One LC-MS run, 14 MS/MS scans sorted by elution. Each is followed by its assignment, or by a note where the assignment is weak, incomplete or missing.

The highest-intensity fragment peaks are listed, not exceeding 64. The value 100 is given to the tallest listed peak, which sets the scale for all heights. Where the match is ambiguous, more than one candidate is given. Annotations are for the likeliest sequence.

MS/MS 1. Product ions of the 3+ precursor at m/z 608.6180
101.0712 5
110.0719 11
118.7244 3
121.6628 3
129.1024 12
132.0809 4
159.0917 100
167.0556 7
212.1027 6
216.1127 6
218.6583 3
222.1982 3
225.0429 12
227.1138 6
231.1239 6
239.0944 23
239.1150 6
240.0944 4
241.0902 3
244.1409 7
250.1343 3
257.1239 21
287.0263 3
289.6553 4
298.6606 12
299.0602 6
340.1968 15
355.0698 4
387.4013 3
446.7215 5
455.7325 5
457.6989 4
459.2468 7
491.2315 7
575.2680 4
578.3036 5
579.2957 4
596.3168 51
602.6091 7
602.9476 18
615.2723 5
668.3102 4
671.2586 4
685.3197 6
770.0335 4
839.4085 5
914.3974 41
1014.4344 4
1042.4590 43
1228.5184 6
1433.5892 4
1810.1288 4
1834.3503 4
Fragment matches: 110.0719 = Imm-H, 159.0917 = Imm-W, 212.1027 = int. PN, 227.1138 = b2-NH3, 239.1150 = y2-H2O, 244.1409 = b2, 250.1343 = y4(2+), 257.1239 = y2, 289.6553 = y5-H2O(2+), 298.6606 = y5(2+), 340.1968 = int. PNK, 446.7215 = y8-H2O(2+), 455.7325 = y8(2+), 457.6989 = b10(2+), 578.3036 = y5-H2O, 579.2957 = y5-NH3, 596.3168 = y5, 602.6091 = p-H2O(3+), 602.9476 = p-NH3(3+), 668.3102 = b7-NH3, 685.3197 = b7, 839.4085 = y7, 914.3974 = b10, 1042.4590 = b12, 1228.5184 = b13
Putative peptide: SRPGESAGGDAGWPNKHT, probability 0.90
Calculated monoisotopic mass: 1822.8347 Da | Matched intensity: 71% | Backbone bonds with an ion: 8 of 17 | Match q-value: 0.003 | Protein's organism: Mus musculus

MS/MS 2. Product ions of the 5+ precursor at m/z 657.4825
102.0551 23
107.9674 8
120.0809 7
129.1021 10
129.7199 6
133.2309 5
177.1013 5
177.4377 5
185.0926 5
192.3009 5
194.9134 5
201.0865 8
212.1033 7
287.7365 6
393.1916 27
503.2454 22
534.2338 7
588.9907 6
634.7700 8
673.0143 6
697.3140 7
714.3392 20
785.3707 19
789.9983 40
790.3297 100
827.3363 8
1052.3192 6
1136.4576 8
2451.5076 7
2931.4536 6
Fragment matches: 102.0551 = Imm-E, 120.0809 = Imm-F, 129.1021 = y1-H2O, 393.1916 = b8(2+), 503.2454 = b5, 697.3140 = b7-NH3, 714.3392 = b7, 785.3707 = b8, 789.9983 = y21(3+), 790.3297 = y21(3+) iso1
Putative peptide: KAESSPNAEPSDEGNSREHSAGSC[Carbamidomethyl]TNFQC[Carbamidomethyl]K selected as M+2, probability 0.35; or KAESSPNAEPSDEGNSREHSAGSC[Carbamidomethyl]TN[Deamidated]FQC[Carbamidomethyl]K selected as M+1, probability 0.10; or KAESSPNAEPSDEGN[Deamidated]SREHSAGSC[Carbamidomethyl]TNFQC[Carbamidomethyl]K selected as M+1, probability 0.10
A deamidated peptide is hard to tell from a heavier isotope of the unmodified one.

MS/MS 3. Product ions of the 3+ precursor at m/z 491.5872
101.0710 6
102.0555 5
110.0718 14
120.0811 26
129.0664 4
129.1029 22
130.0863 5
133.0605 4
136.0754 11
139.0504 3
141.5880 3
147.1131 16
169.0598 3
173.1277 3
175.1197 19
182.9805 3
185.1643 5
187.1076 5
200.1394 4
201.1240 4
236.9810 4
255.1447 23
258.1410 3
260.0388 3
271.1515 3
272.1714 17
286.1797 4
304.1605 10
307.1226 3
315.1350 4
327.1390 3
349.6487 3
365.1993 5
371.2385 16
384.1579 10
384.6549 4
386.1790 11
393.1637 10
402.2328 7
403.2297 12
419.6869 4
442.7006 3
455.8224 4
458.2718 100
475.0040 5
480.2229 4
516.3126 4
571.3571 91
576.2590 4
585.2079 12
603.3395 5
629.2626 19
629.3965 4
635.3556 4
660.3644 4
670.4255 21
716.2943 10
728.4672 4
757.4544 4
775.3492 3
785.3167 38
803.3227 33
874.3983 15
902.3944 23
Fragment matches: 101.0710 = int. GA-CO, 129.0664 = int. GA, 173.1277 = int. LS-CO, 175.1197 = y1, 187.1076 = int. SV, 201.1240 = int. LS, 255.1447 = y2-NH3, 271.1515 = b2, 272.1714 = y2, 286.1797 = y5(2+), 315.1350 = b6(2+), 349.6487 = b7-H2O(2+), 371.2385 = y3, 386.1790 = b3, 393.1637 = b8-H2O(2+), 442.7006 = b9-H2O(2+), 458.2718 = y4, 571.3571 = y5, 629.2626 = b6, 670.4255 = y6, 716.2943 = b7, 757.4544 = y7, 785.3167 = b8-H2O, 803.3227 = b8, 874.3983 = a9, 902.3944 = b9
Putative peptide: NRN[Deamidated]GADSSVLSVPR, probability 0.90; or N[Deamidated]RNGADSSVLSVPR, probability 0.05
The peaks do not settle the modification site.
Calculated monoisotopic mass: 1471.7379 Da | Matched intensity: 66% | Backbone bonds with an ion: 10 of 13 | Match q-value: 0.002 | Protein's organism: Mus musculus

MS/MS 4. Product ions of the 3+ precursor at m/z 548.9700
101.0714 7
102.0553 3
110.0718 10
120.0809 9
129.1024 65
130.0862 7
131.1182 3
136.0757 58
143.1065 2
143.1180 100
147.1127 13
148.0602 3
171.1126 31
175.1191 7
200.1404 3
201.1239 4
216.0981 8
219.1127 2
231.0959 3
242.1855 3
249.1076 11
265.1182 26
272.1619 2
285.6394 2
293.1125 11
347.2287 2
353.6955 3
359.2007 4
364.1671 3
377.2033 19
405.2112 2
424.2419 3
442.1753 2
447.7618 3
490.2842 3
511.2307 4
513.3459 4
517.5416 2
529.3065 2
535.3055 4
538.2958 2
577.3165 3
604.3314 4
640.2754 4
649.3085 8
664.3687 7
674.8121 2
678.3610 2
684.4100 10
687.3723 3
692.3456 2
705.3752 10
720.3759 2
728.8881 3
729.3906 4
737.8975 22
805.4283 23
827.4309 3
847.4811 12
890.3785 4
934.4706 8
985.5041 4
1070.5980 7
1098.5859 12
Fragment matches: 102.0553 = Imm-E, 143.1180 = a2, 148.0602 = y1, 171.1126 = b2, 231.0959 = y2-H2O, 249.1076 = y2, 272.1619 = b3, 359.2007 = int. TTR, 377.2033 = y3, 405.2112 = b9-H2O(2+), 490.2842 = y4, 529.3065 = b5, 604.3314 = y5, 678.3610 = y13-H2O(2+), 687.3723 = y13(2+), 705.3752 = y6, 728.8881 = y14-H2O(2+), 729.3906 = y14-NH3(2+), 737.8975 = y14(2+), 827.4309 = b9, 1098.5859 = y11-H2O
Putative peptide: GLTTRPGSGLTNIKTE, probability 0.99
Calculated monoisotopic mass: 1643.8842 Da | Matched intensity: 40% | Backbone bonds with an ion: 10 of 15 | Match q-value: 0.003 | Protein's organism: Mus musculus

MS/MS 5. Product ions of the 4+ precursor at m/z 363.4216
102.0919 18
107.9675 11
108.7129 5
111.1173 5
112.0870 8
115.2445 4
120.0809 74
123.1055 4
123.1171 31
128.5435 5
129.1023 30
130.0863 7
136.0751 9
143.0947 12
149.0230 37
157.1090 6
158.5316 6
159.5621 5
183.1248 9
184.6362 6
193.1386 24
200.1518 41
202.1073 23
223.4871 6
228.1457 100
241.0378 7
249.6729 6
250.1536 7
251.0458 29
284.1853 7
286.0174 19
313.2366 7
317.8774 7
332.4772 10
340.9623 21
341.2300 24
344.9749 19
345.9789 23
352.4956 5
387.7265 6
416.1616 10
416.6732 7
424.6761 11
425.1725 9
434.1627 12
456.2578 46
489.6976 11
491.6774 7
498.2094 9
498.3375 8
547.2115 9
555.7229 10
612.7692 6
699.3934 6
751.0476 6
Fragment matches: 112.0870 = Imm-R-NH3, 120.0809 = Imm-F, 129.1023 = y1-H2O, 130.0863 = y1-NH3, 136.0751 = Imm-Y, 200.1518 = a2, 228.1457 = b2, 313.2366 = a3, 341.2300 = b3, 416.1616 = y7-NH3(2+), 424.6761 = y7(2+), 456.2578 = b4, 489.6976 = y8-NH3(2+), 498.2094 = y8(2+), 547.2115 = y9-NH3(2+), 555.7229 = y9(2+)
Putative peptide: RALDFAVSEYNK + a calcium ion in place of two protons (+37.947 Da) (site open), probability 0.25

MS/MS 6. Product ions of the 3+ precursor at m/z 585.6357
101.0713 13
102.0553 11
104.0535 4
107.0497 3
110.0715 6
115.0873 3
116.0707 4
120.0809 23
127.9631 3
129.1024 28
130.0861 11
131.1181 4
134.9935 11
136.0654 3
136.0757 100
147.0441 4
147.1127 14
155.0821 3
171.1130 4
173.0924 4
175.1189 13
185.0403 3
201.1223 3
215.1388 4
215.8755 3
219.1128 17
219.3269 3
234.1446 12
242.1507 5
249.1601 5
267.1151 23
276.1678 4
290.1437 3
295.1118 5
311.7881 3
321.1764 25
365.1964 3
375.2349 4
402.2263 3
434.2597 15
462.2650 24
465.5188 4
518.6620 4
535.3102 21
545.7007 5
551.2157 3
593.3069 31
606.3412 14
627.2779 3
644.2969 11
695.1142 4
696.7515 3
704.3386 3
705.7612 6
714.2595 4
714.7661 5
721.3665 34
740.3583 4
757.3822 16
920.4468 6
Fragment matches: 101.0713 = Imm-Q, 104.0535 = Imm-M, 136.0757 = Imm-Y, 175.1189 = y1, 201.1223 = int. SL, 215.1388 = int. TL, 242.1507 = int. LQ, 375.2349 = y3, 462.2650 = y4, 593.3069 = y5, 627.2779 = b6-NH3, 644.2969 = b6, 704.3386 = y6-NH3, 721.3665 = y6, 740.3583 = b7-NH3, 757.3822 = b7, 920.4468 = b8
Putative peptide: DNAKNTLYLQMSSLR selected as M+1, probability 0.99
Calculated monoisotopic mass: 1752.8829 Da | Matched intensity: 45% | Backbone bonds with an ion: 8 of 14 | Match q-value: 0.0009

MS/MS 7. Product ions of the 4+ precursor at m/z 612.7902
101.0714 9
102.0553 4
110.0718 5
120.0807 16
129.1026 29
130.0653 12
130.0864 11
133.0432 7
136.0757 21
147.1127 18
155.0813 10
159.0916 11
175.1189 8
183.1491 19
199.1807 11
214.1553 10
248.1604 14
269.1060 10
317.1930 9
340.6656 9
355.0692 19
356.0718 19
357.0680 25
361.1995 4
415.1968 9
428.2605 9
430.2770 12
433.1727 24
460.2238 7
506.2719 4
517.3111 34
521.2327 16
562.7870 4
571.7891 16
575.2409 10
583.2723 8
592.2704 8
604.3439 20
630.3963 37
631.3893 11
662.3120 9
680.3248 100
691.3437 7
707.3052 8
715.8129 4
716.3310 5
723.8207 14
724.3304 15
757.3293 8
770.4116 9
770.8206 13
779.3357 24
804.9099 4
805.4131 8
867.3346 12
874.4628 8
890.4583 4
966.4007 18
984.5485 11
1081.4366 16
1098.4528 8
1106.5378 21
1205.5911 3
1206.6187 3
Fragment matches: 101.0714 = Imm-Q, 120.0807 = Imm-F, 129.1026 = y1-H2O, 130.0864 = y1-NH3, 133.0432 = Imm-C(cam), 136.0757 = Imm-Y, 147.1127 = y1, 159.0916 = Imm-W, 248.1604 = y2, 340.6656 = y6(2+), 361.1995 = b3, 433.1727 = int. PGYD, 521.2327 = b4, 583.2723 = y5, 662.3120 = y6-H2O, 680.3248 = y6, 707.3052 = b5, 770.8206 = b12-NH3(2+), 779.3357 = b12(2+), 867.3346 = b6, 890.4583 = y8, 966.4007 = b7, 1081.4366 = b8
Putative peptide: RGFC[Carbamidomethyl]WC[Carbamidomethyl]VDKYGQPLPGYDTK selected as M+1, probability 0.99
Calculated monoisotopic mass: 2446.1198 Da | Matched intensity: 46% | Backbone bonds with an ion: 11 of 19 | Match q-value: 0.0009 | Protein's organism: Mus musculus

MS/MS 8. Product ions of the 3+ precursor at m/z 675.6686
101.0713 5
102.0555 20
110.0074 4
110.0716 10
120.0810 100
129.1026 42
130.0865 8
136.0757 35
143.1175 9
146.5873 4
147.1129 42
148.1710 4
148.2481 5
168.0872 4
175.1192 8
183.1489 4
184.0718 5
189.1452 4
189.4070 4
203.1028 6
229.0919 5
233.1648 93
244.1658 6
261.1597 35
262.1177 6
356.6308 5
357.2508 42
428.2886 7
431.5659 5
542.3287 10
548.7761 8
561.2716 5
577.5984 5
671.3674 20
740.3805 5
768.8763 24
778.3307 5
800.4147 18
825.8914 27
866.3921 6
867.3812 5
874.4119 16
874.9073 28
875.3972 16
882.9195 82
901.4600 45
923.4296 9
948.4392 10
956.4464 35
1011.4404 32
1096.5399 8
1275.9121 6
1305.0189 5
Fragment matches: 102.0555 = Imm-E, 120.0810 = Imm-F, 129.1026 = y1-H2O, 130.0865 = y1-NH3, 147.1129 = y1, 229.0919 = int. NN, 233.1648 = a2, 261.1597 = b2, 262.1177 = int. FN, 357.2508 = y3, 428.2886 = y4, 542.3287 = y5, 671.3674 = y6, 740.3805 = y14(2+), 768.8763 = y15(2+), 800.4147 = y7, 825.8914 = y16(2+), 867.3812 = b8, 874.4119 = y17-NH3(2+), 874.9073 = y17-NH3(2+) iso1, 882.9195 = y17(2+), 901.4600 = y8, 956.4464 = y18(2+), 1011.4404 = b10
Putative peptide: IFNNGADLSGITEENAPLK plus a sodium ion in place of a proton (+21.982 Da), site not determined, probability 0.90

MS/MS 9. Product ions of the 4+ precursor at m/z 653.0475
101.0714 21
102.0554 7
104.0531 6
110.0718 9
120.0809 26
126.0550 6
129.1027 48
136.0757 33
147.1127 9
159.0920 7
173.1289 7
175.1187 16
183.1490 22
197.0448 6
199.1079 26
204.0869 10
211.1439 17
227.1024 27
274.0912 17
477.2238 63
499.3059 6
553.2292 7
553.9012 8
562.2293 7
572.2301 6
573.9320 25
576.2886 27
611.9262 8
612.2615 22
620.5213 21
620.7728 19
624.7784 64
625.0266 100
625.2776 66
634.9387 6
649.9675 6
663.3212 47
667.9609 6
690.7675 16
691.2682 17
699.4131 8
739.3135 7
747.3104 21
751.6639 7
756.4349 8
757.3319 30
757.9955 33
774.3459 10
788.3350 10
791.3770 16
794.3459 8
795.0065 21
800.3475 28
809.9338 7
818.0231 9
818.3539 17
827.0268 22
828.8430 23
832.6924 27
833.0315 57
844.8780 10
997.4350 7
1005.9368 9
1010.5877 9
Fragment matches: 101.0714 = Imm-Q, 102.0554 = Imm-E, 104.0531 = Imm-M, 136.0757 = Imm-Y, 175.1187 = y1, 183.1490 = a2, 211.1439 = b2, 477.2238 = y4, 576.2886 = y5, 624.7784 = y22(4+), 625.0266 = y22(4+) iso1, 625.2776 = y22(4+) iso2, 663.3212 = y6, 690.7675 = y12(2+), 691.2682 = y12(2+) iso1, 747.3104 = y13(2+), 757.3319 = y20(3+), 774.3459 = y7-NH3, 791.3770 = y7, 800.3475 = y21(3+), 828.8430 = y14(2+), 832.6924 = y22(3+), 833.0315 = y22(3+) iso1, 997.4350 = y17-NH3(2+), 1005.9368 = y17(2+)
Putative peptide: LPEGTTPEKYLGAEYMQSVGNMR + a calcium ion in place of two protons (+37.947 Da) (site open), probability 0.90
Protein's organism: Mus musculus

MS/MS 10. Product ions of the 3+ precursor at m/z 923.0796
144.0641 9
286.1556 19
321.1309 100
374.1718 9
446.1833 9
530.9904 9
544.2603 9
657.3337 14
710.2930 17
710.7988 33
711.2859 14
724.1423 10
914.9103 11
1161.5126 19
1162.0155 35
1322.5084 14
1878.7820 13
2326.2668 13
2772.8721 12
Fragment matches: 286.1556 = b2, 446.1833 = b3, 710.2930 = y12(2+), 710.7988 = y12(2+) iso1, 1322.5084 = y11
Putative peptide: VWC[Carbamidomethyl]PESGAHIPLPPSSEGC[Carbamidomethyl]PWSC[Carbamidomethyl]R selected as M+1, probability 0.60

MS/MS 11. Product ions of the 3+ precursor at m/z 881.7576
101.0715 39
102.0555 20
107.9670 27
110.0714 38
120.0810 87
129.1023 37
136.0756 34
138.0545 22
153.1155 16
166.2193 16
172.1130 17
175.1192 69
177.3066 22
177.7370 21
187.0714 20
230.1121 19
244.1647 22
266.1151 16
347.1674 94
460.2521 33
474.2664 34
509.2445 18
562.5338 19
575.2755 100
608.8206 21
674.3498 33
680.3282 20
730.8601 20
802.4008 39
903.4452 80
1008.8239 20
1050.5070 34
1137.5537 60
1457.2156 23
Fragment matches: 101.0715 = Imm-Q, 102.0555 = a1, 120.0810 = Imm-F, 175.1192 = y1, 187.0714 = int. AD, 230.1121 = int. TQ, 347.1674 = y3, 460.2521 = y4, 575.2755 = y5, 674.3498 = y6, 680.3282 = b13-NH3(2+), 802.4008 = y7, 903.4452 = y8, 1050.5070 = y9, 1137.5537 = y10
Putative peptide: ESQFGKIDTIAADESFTQVDIGDR selected as M+1, probability 0.90
Calculated monoisotopic mass: 2641.2508 Da | Matched intensity: 63% | Backbone bonds with an ion: 9 of 23 | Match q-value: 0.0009 | Protein's organism: Mus musculus

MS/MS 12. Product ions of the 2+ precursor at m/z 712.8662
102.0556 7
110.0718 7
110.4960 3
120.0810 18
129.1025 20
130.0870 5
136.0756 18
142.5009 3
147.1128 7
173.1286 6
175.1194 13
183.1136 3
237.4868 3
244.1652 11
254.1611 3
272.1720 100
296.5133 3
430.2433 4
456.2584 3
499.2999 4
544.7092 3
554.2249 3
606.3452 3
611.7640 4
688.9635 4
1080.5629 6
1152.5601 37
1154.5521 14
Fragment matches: nothing assigned
Putative peptide: unknown

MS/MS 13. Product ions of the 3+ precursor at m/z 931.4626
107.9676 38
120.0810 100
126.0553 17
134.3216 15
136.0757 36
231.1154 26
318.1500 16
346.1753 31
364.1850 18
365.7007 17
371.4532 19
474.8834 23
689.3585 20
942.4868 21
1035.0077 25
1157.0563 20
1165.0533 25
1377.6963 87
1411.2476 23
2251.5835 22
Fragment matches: 120.0810 = Imm-F, 136.0757 = Imm-Y, 231.1154 = int. VM, 346.1753 = b3-H2O, 364.1850 = b3, 689.3585 = y13(2+), 1035.0077 = y20(2+), 1165.0533 = y22(2+), 1377.6963 = y13
Putative peptide: YSLVMEADSGTFLPTGLQFTGSDKAR selected as M+1, probability 0.60

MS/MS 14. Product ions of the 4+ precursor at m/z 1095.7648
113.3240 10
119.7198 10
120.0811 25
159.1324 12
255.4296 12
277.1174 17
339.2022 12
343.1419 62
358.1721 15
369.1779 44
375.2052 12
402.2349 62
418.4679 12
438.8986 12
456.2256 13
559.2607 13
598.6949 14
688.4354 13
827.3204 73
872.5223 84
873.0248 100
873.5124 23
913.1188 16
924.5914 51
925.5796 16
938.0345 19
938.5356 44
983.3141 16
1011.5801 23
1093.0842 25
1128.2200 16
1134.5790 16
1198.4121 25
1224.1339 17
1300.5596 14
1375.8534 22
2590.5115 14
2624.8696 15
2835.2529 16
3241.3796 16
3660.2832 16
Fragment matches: 120.0811 = Imm-F, 277.1174 = b2, 339.2022 = int. PLQ, 343.1419 = int. PMN, 369.1779 = int. PAAE, 402.2349 = y4, 456.2256 = int. PMNI, 688.4354 = y13(2+), 872.5223 = y17(2+), 873.0248 = y17(2+) iso1, 924.5914 = y9, 938.0345 = y18(2+), 938.5356 = y18(2+) iso1, 983.3141 = b7, 1011.5801 = y19(2+), 1198.4121 = b9, 1375.8534 = y13
Putative peptide: FEEC[Carbamidomethyl]C[Carbamidomethyl]QENTPMNIFMC[Carbamidomethyl]TYFMPAAEPLQLPAIKLPTGK selected as M+3, probability 0.90
Calculated monoisotopic mass: 4376.0158 Da | Matched intensity: 60% | Backbone bonds with an ion: 9 of 36 | Protein's organism: Mus musculus

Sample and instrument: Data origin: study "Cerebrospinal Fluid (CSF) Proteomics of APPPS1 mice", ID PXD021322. Sample species: Mus musculus. The sample: material: cerebrospinal fluid; time: adult. Cleaved with trypsin. The instrument was Q Exactive, and the fragmentation method was HCD.